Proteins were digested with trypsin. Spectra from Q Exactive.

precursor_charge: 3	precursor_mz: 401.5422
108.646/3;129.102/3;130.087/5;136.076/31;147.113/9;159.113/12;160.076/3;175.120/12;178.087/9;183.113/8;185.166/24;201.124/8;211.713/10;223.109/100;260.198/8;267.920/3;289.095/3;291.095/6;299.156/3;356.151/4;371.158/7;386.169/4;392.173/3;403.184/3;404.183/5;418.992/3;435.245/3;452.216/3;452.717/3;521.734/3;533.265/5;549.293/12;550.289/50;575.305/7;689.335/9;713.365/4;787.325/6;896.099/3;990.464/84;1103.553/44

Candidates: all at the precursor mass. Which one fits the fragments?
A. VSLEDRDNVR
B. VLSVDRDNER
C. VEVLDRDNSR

B fits best. Totals of matched b and y ions: 3 for A, 5 for B and 2 for C.

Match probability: 98%
Ions assigned: 175.120 -> y1 | 185.166 -> a2 | 452.216 -> y7 2+ | 452.717 -> y7 2+ iso1 | 689.335 -> y5 | 990.464 -> y8 | 1103.553 -> y9